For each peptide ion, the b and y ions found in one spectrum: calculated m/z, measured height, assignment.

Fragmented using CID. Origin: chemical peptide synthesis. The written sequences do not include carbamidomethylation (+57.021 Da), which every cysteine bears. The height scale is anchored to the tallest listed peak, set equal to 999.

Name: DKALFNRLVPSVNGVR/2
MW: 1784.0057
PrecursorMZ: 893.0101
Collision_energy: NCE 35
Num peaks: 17
428.250 10 b4
445.252 20 y4
679.389 10 y12(2+)
728.405 120 y7
735.931 100 y13(2+)
771.449 40 y14(2+)
805.954 10 b15(2+)
827.473 90 y8
835.497 999 y15(2+)
845.463 20 b7
940.557 60 y9
958.547 20 b8
1057.615 100 b9
1340.769 40 b12
1454.811 10 b13
1511.833 10 b14
1610.901 50 b15

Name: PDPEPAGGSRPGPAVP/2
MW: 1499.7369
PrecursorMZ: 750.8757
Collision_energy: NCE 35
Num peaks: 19
439.182 160 b4
440.250 30 y5
531.788 270 y12(2+)
537.303 80 y6
607.272 30 b6
643.810 120 b14(2+)
644.836 999 y14(2+)
664.294 20 b7
693.404 799 y7
702.349 40 y15(2+)
721.315 20 b8
780.436 30 y8
837.458 60 y9
894.479 110 y10
964.448 100 b10
965.516 70 y11
1062.569 809 y12
1191.612 10 y13
1288.664 60 y14

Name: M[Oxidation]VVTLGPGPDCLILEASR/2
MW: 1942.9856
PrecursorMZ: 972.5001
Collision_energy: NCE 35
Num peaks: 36
333.188 30 y3
346.180 60 b3
447.227 30 b4
462.231 60 y4
538.774 30 y9(2+)
560.311 60 b5
575.315 90 y5
617.333 120 b6
664.337 60 y12(2+)
688.399 30 y6
692.848 130 y13(2+)
714.385 20 b7
749.390 60 y14(2+)
771.407 60 b8
799.914 120 y15(2+)
801.483 30 y7
849.448 100 y16(2+)
868.460 10 b9
898.982 30 y17(2+)
961.514 40 y8
983.487 10 b10
1143.517 20 b11
1173.593 100 y10
1230.615 50 y11
1256.601 30 b12
1327.667 849 y12
1369.685 90 b13
1384.689 999 y13
1482.770 50 b14
1497.773 110 y14
1598.821 140 y15
1611.812 40 b15
1682.849 30 b16
1697.889 20 y16
1769.881 20 b17
1796.958 10 y17

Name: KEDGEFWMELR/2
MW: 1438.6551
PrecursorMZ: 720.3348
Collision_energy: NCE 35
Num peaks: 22
258.145 89 b2
288.203 555 y2
373.172 266 b3
417.246 222 y3
430.193 44 b4
446.695 67 b7(2+)
548.286 511 y4
559.236 200 b5
576.737 111 b9(2+)
633.279 89 b10(2+)
656.287 355 y10(2+)
706.304 178 b6
734.365 377 y5
881.434 733 y6
892.384 200 b7
1010.476 155 y7
1023.424 89 b8
1067.498 910 y8
1152.467 511 b9
1182.525 688 y9
1265.551 133 b10
1311.567 999 y10

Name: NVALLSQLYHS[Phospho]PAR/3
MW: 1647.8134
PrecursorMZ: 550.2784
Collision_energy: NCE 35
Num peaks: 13
214.119 110 b2
285.156 60 b3
398.240 40 b4
405.668 20 y6(2+)
462.210 10 y7(2+)
510.207 10 y4
511.324 40 b5
526.240 90 y8(2+)
570.314 170 b10(2+)
626.298 160 y10(2+)
682.840 340 y11(2+)
718.358 999 y12(2+)
767.893 10 y13(2+)

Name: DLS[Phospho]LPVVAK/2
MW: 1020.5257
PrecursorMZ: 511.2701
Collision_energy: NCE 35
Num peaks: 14
147.113 20 y1
218.150 130 y2
229.118 450 b2
257.173 20 y5(2+)
317.218 120 y3
396.117 140 b3
397.215 60 y7(2+)
416.287 370 y4
453.757 430 y8(2+)
626.424 130 y6
705.322 30 b6
793.422 999 y7
804.390 50 b7
875.427 40 b8

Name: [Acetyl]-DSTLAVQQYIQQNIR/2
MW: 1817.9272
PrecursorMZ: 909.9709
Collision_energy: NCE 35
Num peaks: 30
288.203 20 y2
346.124 50 b3
402.246 210 y3
459.209 250 b4
467.759 20 y7(2+)
530.305 999 y4
531.788 220 y8(2+)
595.817 20 y9(2+)
629.314 460 b6
645.352 40 y10(2+)
658.363 869 y5
680.870 40 y11(2+)
737.412 80 y12(2+)
757.373 60 b7
771.447 400 y6
787.936 60 y13(2+)
831.452 120 y14(2+)
885.431 270 b8
934.510 440 y7
1048.495 719 b9
1062.569 380 y8
1161.579 569 b10
1190.628 529 y9
1289.696 200 y10
1360.733 140 y11
1417.696 110 b12
1473.817 10 y12
1531.739 60 b13
1574.865 10 y13
1644.823 220 b14

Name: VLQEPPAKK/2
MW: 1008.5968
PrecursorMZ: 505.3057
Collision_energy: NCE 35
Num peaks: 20
147.113 33 y1
213.160 206 b2
270.679 54 y5(2+)
275.208 43 y2
335.200 22 y6(2+)
341.218 217 b3
346.245 22 y3
399.229 489 y7(2+)
432.253 76 b8(2+)
443.298 109 y4
455.771 543 y8(2+)
470.261 380 b4
540.350 999 y5
567.314 22 b5
664.366 33 b6
669.393 456 y6
735.404 65 b7
797.452 500 y7
863.499 76 b8
910.536 22 y8

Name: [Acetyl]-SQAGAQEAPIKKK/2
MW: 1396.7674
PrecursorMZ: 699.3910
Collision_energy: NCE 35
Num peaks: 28
258.108 250 b2
275.208 190 y2
329.146 529 b3
386.167 789 b4
403.303 220 y3
457.204 480 b5
471.293 30 y8(2+)
506.811 90 y9(2+)
516.387 30 y4
535.322 310 y10(2+)
562.291 140 b11(2+)
570.840 470 y11(2+)
585.263 80 b6
613.440 999 y5
626.338 380 b12(2+)
634.870 559 y12(2+)
684.477 709 y6
714.305 579 b7
785.342 240 b8
813.519 500 y7
882.395 20 b9
941.578 430 y8
995.479 80 b10
1012.615 300 y9
1069.636 759 y10
1123.574 40 b11
1140.674 290 y11
1251.669 360 b12

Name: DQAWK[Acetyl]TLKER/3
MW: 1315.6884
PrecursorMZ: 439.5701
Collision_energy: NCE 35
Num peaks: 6
244.093 150 b2
315.130 40 b3
323.698 20 y5(2+)
408.751 120 y6(2+)
501.790 290 y7(2+)
537.309 999 y8(2+)

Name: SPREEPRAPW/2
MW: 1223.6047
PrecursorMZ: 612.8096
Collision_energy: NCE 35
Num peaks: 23
205.097 110 y1
300.143 40 b5(2+)
302.150 220 y2
313.674 20 y5(2+)
341.193 60 b3
348.669 30 b6(2+)
373.187 60 y3
378.195 30 y6(2+)
426.720 370 b7(2+)
442.717 50 y7(2+)
462.238 180 b8(2+)
470.236 170 b4
510.765 709 b9(2+)
520.767 330 y8(2+)
529.288 50 y4
569.294 150 y9(2+)
599.278 799 b5
626.341 999 y5
696.331 30 b6
755.383 70 y6
852.432 80 b7
884.426 120 y7
1020.522 130 b9

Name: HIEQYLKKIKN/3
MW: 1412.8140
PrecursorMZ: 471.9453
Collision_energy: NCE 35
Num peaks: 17
251.150 50 b2
372.261 20 y6(2+)
374.240 10 y3
380.193 20 b3
453.792 999 y7(2+)
456.751 90 b7(2+)
502.335 30 y4
508.251 50 b4
517.821 20 y8(2+)
520.798 20 b8(2+)
577.340 70 b9(2+)
582.343 80 y9(2+)
630.430 40 y5
638.885 80 y10(2+)
641.388 50 b10(2+)
671.315 40 b5
784.399 20 b6